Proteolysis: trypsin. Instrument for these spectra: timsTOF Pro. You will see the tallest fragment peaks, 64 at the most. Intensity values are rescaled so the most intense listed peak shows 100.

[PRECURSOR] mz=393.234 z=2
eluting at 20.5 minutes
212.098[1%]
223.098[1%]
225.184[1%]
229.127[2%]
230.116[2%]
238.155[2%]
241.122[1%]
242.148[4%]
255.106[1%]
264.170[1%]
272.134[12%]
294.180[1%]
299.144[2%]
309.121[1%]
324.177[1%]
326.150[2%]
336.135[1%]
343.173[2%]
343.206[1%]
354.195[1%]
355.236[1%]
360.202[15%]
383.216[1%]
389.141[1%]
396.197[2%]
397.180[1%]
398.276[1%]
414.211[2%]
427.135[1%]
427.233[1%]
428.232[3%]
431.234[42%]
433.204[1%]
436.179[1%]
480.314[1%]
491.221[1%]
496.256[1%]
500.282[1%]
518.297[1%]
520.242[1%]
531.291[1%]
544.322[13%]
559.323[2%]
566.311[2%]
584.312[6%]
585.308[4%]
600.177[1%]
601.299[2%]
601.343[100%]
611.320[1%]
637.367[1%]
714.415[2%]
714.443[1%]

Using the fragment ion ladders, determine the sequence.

Neutral mass 784.453 Da (precursor m/z 393.234, 2+).

The y-ion series, read from the C-terminus, with a start of 19.018 (water plus a proton):
y 360.202: +341.184 = an unread stretch
y 431.234: +71.032 = A
y 544.322: +113.088 = L/I
y 601.343: +57.021 = G
y 714.415: +113.072 = L/I
MH+ - last y ion: 71.05 = A

b-ion ladder, read starting at the N-terminus, from a single proton (1.007):
b 242.148: +241.141 = perhaps L/I + Q (order unknown)
b 355.236: +113.088 = L/I

Putting the steps together: ALGLA[341.184 Da]. This is not a full sequence. Mass does not tell L from I, so L stands for either.

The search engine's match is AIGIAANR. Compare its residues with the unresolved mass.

- ANR: calculated 341.181, observed 341.184
Calculated mass 784.456 Da; observed 784.453 Da.

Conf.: 0.99
Interpreted peaks:
* 601.343 = y6
* 431.234 = y4
* 360.202 = y3
* 544.322 = y5
* 272.134 = y2-NH3
* 584.312 = y6-NH3
* 242.148 = b3
* 343.173 = y3-NH3
* 414.211 = y4-NH3
* 714.415 = y7
* 355.236 = b4